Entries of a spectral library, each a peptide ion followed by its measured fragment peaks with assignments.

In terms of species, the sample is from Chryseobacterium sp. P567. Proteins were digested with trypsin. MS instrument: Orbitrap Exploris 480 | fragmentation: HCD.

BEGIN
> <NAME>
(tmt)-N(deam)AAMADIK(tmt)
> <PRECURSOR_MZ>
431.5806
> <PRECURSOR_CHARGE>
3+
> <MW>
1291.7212
376.275 : 999 "y1"
487.271 : 689 "b3"
618.311 : 421 "b4"
489.359 : 331 "y2"
345.197 : 278 "b1"
804.374 : 261 "b6"
604.386 : 251 "y3"
110.071 : 231
230.170 : 216 "intact tag"
416.234 : 200 "b2"
201.123 : 133
459.276 : 129 "a3"
590.316 : 111 "a4"
675.423 : 103 "y4"
202.077 : 91
689.348 : 72 "b5"
120.080 : 63
248.180 : 62
156.076 : 59
187.071 : 45 "AD internal"
657.412 : 37 "y4-H2O"
523.344 : 34
136.075 : 32
586.374 : 32 "y3-H2O"
375.273 : 32
141.066 : 28
628.348 : 28
572.323 : 27
486.266 : 26
499.306 : 26
159.076 : 25 "AD-CO internal"
757.417 : 24
318.111 : 24 "MAD internal"
367.229 : 23
170.120 : 22
610.350 : 21
359.249 : 21 "y1-NH3"
475.344 : 21
175.090 : 19
226.118 : 19
227.112 : 19
661.351 : 18 "a5"
115.086 : 18
245.183 : 17 "y2^2"
614.367 : 16
273.212 : 16
331.254 : 16
594.381 : 15
386.260 : 15
389.180 : 15
458.279 : 15
372.245 : 15
617.308 : 14
183.113 : 13
685.404 : 13
141.102 : 13
188.160 : 12
488.353 : 12
175.156 : 12
603.383 : 12
173.149 : 12
732.391 : 12
505.319 : 12
486.330 : 12
END
Estimated confidence: secure

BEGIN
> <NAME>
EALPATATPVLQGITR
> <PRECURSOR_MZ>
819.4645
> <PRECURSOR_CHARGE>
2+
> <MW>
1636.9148
883.534 : 999 "y8"
1324.757 : 465 "y13"
984.582 : 343 "y9"
1156.667 : 306 "y11"
201.087 : 305 "b2"
1055.619 : 291 "y10"
401.214 : 279
169.097 : 229 "PA internal"
270.145 : 208 "PAT internal"
1237.734 : 182
173.092 : 179 "a2"
1227.705 : 159 "y12"
141.102 : 153 "PA-CO internal"
252.134 : 132 "PAT-H2O internal"
175.119 : 122 "y1"
424.219 : 116
202.078 : 100
341.182 : 90 "PATA internal"
183.076 : 90 "b2-H2O"
323.171 : 89
940.556 : 86
687.414 : 83 "y6"
574.330 : 63 "y5"
653.877 : 62 "y13-H2O^2"
442.231 : 61 "PATAT internal"
230.170 : 60
446.272 : 57 "y4"
155.081 : 47
1138.656 : 46 "y11-H2O"
1480.817 : 44
442.272 : 42 "y8^2"
619.371 : 42
1306.751 : 39 "y13-H2O"
226.118 : 38
786.481 : 34 "y7"
116.070 : 34
1280.734 : 34
406.208 : 31
1307.735 : 29 "y13-NH3"
297.155 : 29
587.427 : 28
1112.641 : 27
866.509 : 26 "y8-NH3"
1209.694 : 26 "y12-H2O"
1037.615 : 26 "y10-H2O"
314.172 : 26 "b3"
197.128 : 25 "PV internal"
327.167 : 24
295.176 : 23
569.831 : 23 "y11-H2O^2"
227.102 : 22
310.176 : 22
313.187 : 22
276.167 : 22 "y2"
242.150 : 22 "LQ internal"
644.873 : 21
296.161 : 21 "b3-H2O"
810.958 : 21 "parent-NH3^2"
147.198 : 21
470.223 : 20
256.129 : 20
115.086 : 19
438.270 : 19 "PVLQ internal"
369.178 : 19
END
Estimated confidence: secure

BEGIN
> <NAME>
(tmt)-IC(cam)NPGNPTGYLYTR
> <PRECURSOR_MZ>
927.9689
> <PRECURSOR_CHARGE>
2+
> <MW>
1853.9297
202.078 : 999
230.170 : 989 "intact tag"
248.180 : 488
1700.822 : 396
1238.615 : 386 "y11"
885.442 : 371 "b6"
617.327 : 310 "b3"
343.255 : 300 "b1"
1512.686 : 267 "y13"
376.276 : 251
589.330 : 245 "a3"
970.498 : 237 "y8"
315.259 : 231 "a1"
919.471 : 224 "parent-NH3^2"
345.197 : 198
175.119 : 189 "y1"
503.284 : 189 "b2"
1698.811 : 179
1011.477 : 137
844.514 : 136
110.071 : 124
895.984 : 120
843.516 : 111
1352.663 : 110 "y12"
416.777 : 109
430.285 : 95
1697.858 : 93
136.076 : 87 "immonium Y"
458.282 : 86
1314.166 : 84
771.407 : 82 "b5"
391.198 : 80
329.239 : 79
505.319 : 77
173.150 : 77
544.330 : 75
851.959 : 73
1625.793 : 72
918.981 : 72 "parent-H2O^2"
1141.571 : 72 "y10"
487.279 : 70
1080.529 : 70
948.492 : 70
699.419 : 69
1303.633 : 69 "b10"
726.884 : 65
905.965 : 64
471.266 : 63
772.401 : 63 "y6"
528.264 : 63
1164.767 : 63
516.335 : 59
188.159 : 57
1140.554 : 56 "b9"
1416.707 : 54 "b11"
726.386 : 52
301.243 : 51
431.246 : 51
857.447 : 50 "a6"
1682.793 : 49
230.155 : 48
269.125 : 48 "NPG internal"
1010.478 : 48
259.139 : 48 "y2-NH3"
END
Estimated confidence: secure

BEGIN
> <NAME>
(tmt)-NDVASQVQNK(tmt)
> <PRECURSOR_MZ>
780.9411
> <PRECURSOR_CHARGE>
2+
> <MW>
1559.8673
525.326 : 999
524.824 : 662
1049.643 : 620
202.078 : 564
230.170 : 488 "intact tag"
459.240 : 472 "b2"
1407.761 : 375
1048.640 : 360
772.929 : 295
701.374 : 243
1406.766 : 214
376.276 : 165 "y1"
1401.744 : 125
1004.577 : 119
558.307 : 118 "b3"
1103.644 : 112
629.348 : 110 "b4"
892.515 : 107
618.376 : 105 "y3"
1405.764 : 104
590.407 : 97
700.875 : 95
933.542 : 95
490.320 : 93 "y2"
944.507 : 88 "b7 M+1"
943.502 : 86 "b7"
891.513 : 86
844.432 : 86 "b6"
772.440 : 77
344.214 : 71 "b1"
155.034 : 71
894.524 : 71
1389.738 : 71
716.375 : 71 "b5"
717.446 : 66 "y4"
1003.575 : 63 "y7"
1071.563 : 55 "b8"
606.352 : 52
932.536 : 48 "y6"
1332.712 : 47
1388.734 : 47
1404.754 : 45
173.150 : 45
316.218 : 44 "a1"
890.510 : 43
1218.665 : 41
827.426 : 39
1204.624 : 39
1186.601 : 38
673.370 : 37
111.044 : 36
1102.640 : 35 "y8"
155.126 : 34
516.810 : 33
816.443 : 32 "a6"
186.153 : 32
489.359 : 31
524.322 : 31
826.426 : 30 "b6-H2O"
706.439 : 30
1089.592 : 29
820.477 : 28
175.156 : 27
116.628 : 26
END
Estimated confidence: secure